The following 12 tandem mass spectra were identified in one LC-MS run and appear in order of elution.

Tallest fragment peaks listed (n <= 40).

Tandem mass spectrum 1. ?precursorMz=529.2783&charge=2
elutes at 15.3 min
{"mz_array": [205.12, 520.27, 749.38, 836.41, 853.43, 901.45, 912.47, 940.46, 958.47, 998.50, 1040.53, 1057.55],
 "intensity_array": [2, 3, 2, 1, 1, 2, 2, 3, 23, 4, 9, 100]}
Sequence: RPRGGGAGGSSV - 90%
Precursor error: -0.4 ppm
Share of listed intensity explained: 76%
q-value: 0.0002
Neutral mass: 1056.542 Da
Peak labels: 1057.55 = prec; 940.46 = b11; 520.27 = prec-H2O^2; 912.47 = a11; 205.12 = y2; 749.38 = b9-NH3; 901.45 = y11; 836.41 = b10-NH3; 853.43 = b10

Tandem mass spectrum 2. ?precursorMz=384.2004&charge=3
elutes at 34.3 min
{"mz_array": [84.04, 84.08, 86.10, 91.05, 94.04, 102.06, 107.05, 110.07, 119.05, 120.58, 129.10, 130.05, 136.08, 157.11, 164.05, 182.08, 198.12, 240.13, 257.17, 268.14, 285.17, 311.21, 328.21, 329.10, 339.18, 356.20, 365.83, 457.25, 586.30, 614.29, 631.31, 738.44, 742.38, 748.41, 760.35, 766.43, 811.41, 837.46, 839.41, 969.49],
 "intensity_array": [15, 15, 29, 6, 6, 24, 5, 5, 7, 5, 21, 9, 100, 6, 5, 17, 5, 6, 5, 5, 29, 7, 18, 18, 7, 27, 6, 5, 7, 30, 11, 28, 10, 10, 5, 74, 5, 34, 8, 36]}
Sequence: RQAEEKLNY - 99%
Precursor error: +1.3 ppm
Share of listed intensity explained: 53%
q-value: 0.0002
Neutral mass: 1149.579 Da
Peak labels: 136.08 = Imm-Y; 837.46 = b7-H2O; 614.29 = b5; 285.17 = b2; 86.10 = Imm-L/I; 356.20 = b3; 102.06 = Imm-E; 328.21 = a3; 182.08 = y1; 84.08 = Imm-K-NH3; 742.38 = b6; 586.30 = a5; 339.18 = b3-NH3; 268.14 = b2-NH3; 257.17 = a2

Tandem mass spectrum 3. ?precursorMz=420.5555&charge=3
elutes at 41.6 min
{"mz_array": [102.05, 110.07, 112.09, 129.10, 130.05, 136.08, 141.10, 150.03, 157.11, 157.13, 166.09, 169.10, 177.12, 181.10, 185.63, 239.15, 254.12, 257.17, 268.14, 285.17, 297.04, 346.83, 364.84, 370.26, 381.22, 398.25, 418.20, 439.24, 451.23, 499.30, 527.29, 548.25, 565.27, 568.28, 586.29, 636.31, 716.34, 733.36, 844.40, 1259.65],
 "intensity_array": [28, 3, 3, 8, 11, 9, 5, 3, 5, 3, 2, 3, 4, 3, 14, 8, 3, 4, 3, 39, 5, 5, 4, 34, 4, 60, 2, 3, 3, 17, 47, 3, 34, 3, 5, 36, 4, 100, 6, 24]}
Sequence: RQIEPANREF - 99%
Precursor error: +2.2 ppm
Share of listed intensity explained: 78%
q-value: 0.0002
Neutral mass: 1258.645 Da
Peak labels: 733.36 = y6; 398.25 = b3; 527.29 = b4; 285.17 = b2; 636.31 = y5; 370.26 = a3; 565.27 = y4; 1259.65 = prec; 499.30 = a4; 844.40 = y7-H2O; 141.10 = internal PA-CO; 716.34 = y6-NH3; 381.22 = b3-NH3; 257.17 = a2; 548.25 = y4-NH3; 439.24 = internal PANR; 451.23 = y3; 112.09 = Imm-R-NH3; 169.10 = internal PA; 568.28 = internal PANRE; 268.14 = b2-NH3; 166.09 = y1

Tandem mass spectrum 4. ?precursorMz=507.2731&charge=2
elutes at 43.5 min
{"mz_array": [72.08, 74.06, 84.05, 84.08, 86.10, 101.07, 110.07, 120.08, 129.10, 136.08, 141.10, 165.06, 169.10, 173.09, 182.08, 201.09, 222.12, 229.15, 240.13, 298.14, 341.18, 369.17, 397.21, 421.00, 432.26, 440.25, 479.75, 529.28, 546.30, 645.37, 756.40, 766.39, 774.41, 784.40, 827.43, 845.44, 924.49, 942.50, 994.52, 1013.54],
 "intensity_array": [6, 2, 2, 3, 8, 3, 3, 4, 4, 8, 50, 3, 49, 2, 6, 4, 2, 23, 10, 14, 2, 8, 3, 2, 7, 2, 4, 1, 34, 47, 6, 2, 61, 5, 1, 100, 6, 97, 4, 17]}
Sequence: APAEVNSRGL - 99%
Precursor error: +1.5 ppm
Share of listed intensity explained: 87%
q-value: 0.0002
Neutral mass: 1012.532 Da
Peak labels: 845.44 = y8; 942.50 = y9; 774.41 = y7; 141.10 = a2; 169.10 = b2; 645.37 = y6; 546.30 = y5; 1013.54 = prec; 298.14 = internal PAE; 240.13 = b3; 369.17 = b4; 86.10 = Imm-L/I; 432.26 = y4; 756.40 = y7-H2O; 924.49 = y9-H2O; 72.08 = Imm-V; 201.09 = internal AE; 397.21 = internal PAEV; 173.09 = internal AE-CO; 84.05 = Imm-E-H2O; 341.18 = a4; 222.12 = b3-H2O; 529.28 = y5-NH3; 827.43 = y8-H2O

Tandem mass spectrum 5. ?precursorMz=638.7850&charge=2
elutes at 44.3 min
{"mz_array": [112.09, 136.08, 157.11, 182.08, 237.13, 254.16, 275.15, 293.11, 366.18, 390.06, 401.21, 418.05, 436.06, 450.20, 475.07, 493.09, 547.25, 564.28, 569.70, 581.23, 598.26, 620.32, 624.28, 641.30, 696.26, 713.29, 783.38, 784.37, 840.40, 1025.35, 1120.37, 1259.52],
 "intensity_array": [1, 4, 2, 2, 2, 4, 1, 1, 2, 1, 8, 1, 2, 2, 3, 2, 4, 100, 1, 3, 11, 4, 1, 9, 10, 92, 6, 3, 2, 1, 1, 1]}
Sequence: RYYDDPREY - 90%
Precursor error: +2.7 ppm
Share of listed intensity explained: 81%
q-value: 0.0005
Neutral mass: 1275.555 Da
Peak labels: 564.28 = y4; 713.29 = b5; 598.26 = b4; 696.26 = b5-NH3; 254.16 = internal PR; 547.25 = y4-NH3; 136.08 = Imm-Y; 581.23 = b4-NH3; 450.20 = y3-NH3; 182.08 = y1; 112.09 = Imm-R-NH3; 293.11 = y2-H2O

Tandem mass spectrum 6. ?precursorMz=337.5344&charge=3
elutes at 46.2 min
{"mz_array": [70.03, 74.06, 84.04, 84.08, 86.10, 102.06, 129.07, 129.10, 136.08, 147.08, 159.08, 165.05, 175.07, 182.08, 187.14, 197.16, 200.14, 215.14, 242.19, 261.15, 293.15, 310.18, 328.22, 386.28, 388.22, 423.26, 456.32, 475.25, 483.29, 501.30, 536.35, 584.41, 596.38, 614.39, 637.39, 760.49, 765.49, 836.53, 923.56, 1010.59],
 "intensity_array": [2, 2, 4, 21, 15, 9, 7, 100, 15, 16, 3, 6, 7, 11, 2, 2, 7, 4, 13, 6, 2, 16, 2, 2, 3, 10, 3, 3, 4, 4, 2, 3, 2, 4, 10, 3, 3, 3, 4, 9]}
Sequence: SSAKTILKY - 99%
Precursor error: +0.6 ppm
Share of listed intensity explained: 46%
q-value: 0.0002
Neutral mass: 1009.581 Da
Peak labels: 84.08 = Imm-K-NH3; 310.18 = y2; 147.08 = a2; 86.10 = Imm-L/I; 136.08 = Imm-Y; 182.08 = y1; 637.39 = y5; 423.26 = y3; 1010.59 = prec; 175.07 = b2; 923.56 = y8; 765.49 = y6; 388.22 = internal SAKT; 475.25 = b5; 836.53 = y7; 456.32 = internal KTIL; 536.35 = y4; 74.06 = Imm-T; 328.22 = internal TIL; 293.15 = y2-NH3

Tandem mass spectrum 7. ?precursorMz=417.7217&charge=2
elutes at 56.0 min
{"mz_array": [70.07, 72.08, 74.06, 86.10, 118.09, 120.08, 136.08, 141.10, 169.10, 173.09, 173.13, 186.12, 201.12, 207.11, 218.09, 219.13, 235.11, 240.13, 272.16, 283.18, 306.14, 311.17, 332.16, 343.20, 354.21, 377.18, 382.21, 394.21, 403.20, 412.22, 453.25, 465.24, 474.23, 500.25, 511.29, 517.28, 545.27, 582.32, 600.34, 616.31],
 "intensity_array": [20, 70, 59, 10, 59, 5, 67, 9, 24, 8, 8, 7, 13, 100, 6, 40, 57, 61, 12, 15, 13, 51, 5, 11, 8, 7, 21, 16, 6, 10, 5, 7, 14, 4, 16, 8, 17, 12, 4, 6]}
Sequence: AYAPAAATV - 99%
Precursor error: +0.6 ppm
Share of listed intensity explained: 87%
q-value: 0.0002
Neutral mass: 833.429 Da
Peak labels: 207.11 = a2; 72.08 = Imm-V; 136.08 = Imm-Y; 240.13 = internal APA; 118.09 = y1; 74.06 = Imm-T; 235.11 = b2; 311.17 = internal APAA; 219.13 = y2; 169.10 = internal AP; 70.07 = Imm-P; 545.27 = b6; 511.29 = y6-H2O; 474.23 = b5; 201.12 = y2-H2O; 306.14 = b3; 582.32 = y7-H2O; 272.16 = y3-H2O; 343.20 = y4-H2O; 412.22 = internal PAAAT; 141.10 = internal AP-CO; 517.28 = a6; 173.09 = internal AT; 403.20 = b4; 616.31 = b7; 332.16 = internal YAP; 600.34 = y7

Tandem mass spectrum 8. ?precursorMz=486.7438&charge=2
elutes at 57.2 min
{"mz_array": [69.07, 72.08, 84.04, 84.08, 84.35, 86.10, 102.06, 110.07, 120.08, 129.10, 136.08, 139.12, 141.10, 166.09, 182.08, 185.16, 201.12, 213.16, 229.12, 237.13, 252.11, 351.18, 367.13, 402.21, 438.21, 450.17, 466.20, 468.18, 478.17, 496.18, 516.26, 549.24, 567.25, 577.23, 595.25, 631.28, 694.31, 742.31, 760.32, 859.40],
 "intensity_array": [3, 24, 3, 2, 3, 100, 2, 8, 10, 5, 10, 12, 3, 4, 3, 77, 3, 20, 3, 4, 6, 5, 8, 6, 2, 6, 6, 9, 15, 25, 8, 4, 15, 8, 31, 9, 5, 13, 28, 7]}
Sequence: IVEDGGHVF - 99%
Precursor error: +1.9 ppm
Share of listed intensity explained: 67%
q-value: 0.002
Neutral mass: 971.473 Da
Peak labels: 86.10 = Imm-L/I; 185.16 = a2; 760.32 = y7; 72.08 = Imm-V; 213.16 = b2; 742.31 = y7-H2O; 120.08 = Imm-F; 631.28 = y6; 516.26 = y5; 110.07 = Imm-H; 367.13 = internal DGGH; 859.40 = y8; 402.21 = y3; 252.11 = internal GGH; 351.18 = internal GGHV; 237.13 = internal HV; 166.09 = y1; 84.04 = Imm-E-H2O; 201.12 = internal VE-CO; 229.12 = internal VE; 102.06 = Imm-E

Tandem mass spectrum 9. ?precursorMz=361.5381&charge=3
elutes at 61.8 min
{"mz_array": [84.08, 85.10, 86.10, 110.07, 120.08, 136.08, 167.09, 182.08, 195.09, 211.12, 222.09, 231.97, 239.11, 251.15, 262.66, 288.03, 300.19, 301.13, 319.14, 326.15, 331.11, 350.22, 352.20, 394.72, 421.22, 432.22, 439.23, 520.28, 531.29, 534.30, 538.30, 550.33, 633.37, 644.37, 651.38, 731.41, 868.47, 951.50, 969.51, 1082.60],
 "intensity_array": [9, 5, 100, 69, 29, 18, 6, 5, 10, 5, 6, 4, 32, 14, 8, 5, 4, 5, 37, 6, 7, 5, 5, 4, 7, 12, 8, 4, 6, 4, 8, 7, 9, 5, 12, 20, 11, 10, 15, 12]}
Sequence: LTHSLVLHY - 99%
Precursor error: +0.4 ppm
Share of listed intensity explained: 79%
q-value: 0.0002
Neutral mass: 1081.592 Da
Peak labels: 86.10 = Imm-L/I; 110.07 = Imm-H; 319.14 = y2; 239.11 = internal TH; 731.41 = y6; 136.08 = Imm-Y; 969.51 = y8; 251.15 = internal LH; 1082.60 = prec; 432.22 = y3; 651.38 = b6; 868.47 = y7; 951.50 = y8-H2O; 633.37 = b6-H2O; 439.23 = b4; 421.22 = b4-H2O; 326.15 = internal THS; 531.29 = y4; 350.22 = internal VLH; 211.12 = internal TH-CO; 182.08 = y1; 301.13 = y2-H2O; 352.20 = b3; 644.37 = y5; 300.19 = internal SLV; 534.30 = b5-H2O

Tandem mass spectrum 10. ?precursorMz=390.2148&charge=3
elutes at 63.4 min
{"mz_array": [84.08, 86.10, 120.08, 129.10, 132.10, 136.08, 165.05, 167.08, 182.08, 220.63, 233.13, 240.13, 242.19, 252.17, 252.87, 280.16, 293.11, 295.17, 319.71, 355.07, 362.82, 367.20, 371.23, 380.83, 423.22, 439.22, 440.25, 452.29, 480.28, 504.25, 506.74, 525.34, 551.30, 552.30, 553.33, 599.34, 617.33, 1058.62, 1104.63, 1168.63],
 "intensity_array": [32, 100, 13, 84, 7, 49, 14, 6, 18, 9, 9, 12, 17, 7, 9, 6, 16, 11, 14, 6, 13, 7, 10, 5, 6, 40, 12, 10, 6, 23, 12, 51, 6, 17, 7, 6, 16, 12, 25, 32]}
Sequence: M(+15.99)LKDIIKEY - 99%
Precursor error: +1.4 ppm
Share of listed intensity explained: 49%
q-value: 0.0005
Neutral mass: 1167.623 Da
Peak labels: 86.10 = Imm-L/I; 136.08 = Imm-Y; 439.22 = y3; 1168.63 = prec; 84.08 = Imm-K-NH3; 504.25 = b4; 182.08 = y1; 552.30 = y4; 617.33 = b5; 293.11 = y2-H2O; 440.25 = b4-CH4SO; 371.23 = internal IKE; 233.13 = a2

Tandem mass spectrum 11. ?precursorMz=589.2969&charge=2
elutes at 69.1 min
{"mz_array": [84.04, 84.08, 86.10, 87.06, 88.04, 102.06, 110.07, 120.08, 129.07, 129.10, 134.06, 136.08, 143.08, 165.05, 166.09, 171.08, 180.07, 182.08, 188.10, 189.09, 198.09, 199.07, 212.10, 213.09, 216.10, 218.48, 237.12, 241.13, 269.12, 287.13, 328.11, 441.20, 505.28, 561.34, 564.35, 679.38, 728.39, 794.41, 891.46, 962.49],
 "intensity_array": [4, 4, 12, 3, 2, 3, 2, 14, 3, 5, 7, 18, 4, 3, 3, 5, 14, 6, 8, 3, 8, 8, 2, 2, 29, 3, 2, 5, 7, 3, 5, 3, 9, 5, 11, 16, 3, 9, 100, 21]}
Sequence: NTAPDDLIRY - 99%
Precursor error: +1.5 ppm
Share of listed intensity explained: 72%
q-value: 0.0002
Neutral mass: 1176.579 Da
Peak labels: 891.46 = y7; 216.10 = b2; 962.49 = y8; 136.08 = Imm-Y; 679.38 = y5; 86.10 = Imm-L/I; 564.35 = y4; 794.41 = y6; 198.09 = b2-H2O; 199.07 = b2-NH3; 188.10 = a2; 269.12 = b3-H2O; 182.08 = y1; 328.11 = internal PDD; 287.13 = b3; 441.20 = internal PDDL; 87.06 = a1; 88.04 = Imm-D; 213.09 = internal PD

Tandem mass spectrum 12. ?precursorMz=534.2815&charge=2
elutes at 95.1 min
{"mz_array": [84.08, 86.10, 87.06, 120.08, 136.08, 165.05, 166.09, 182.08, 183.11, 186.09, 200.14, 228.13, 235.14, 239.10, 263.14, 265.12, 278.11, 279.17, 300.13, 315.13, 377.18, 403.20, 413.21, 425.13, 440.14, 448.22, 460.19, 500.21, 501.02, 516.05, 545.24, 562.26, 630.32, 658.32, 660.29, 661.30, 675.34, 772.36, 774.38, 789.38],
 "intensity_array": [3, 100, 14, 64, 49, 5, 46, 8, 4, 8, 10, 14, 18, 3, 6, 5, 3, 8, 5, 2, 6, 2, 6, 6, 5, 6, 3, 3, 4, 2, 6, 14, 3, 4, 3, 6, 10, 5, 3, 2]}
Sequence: VYNANINLF - 99%
Precursor error: +3.5 ppm
Share of listed intensity explained: 85%
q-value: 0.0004
Neutral mass: 1066.548 Da
Peak labels: 86.10 = Imm-L/I; 120.08 = Imm-F; 136.08 = Imm-Y; 166.09 = y1; 235.14 = a2; 228.13 = internal NI; 87.06 = Imm-N; 562.26 = b5; 675.34 = b6; 200.14 = internal NI-CO; 279.17 = y2; 186.09 = internal NA; 377.18 = b3; 413.21 = internal NANI; 263.14 = b2; 545.24 = b5-NH3; 448.22 = b4; 300.13 = internal NAN; 772.36 = b7-NH3; 658.32 = b6-NH3; 278.11 = internal YN; 789.38 = b7

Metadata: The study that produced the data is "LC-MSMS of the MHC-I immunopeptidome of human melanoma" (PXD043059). Taxon: Homo sapiens. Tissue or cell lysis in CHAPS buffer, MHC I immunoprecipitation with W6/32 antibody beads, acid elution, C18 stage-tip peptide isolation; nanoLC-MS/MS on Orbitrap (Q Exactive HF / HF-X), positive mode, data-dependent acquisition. The sample: extract: MHC class I immunoprecipitated peptides. The peptides went into the measurement without being digested by a protease.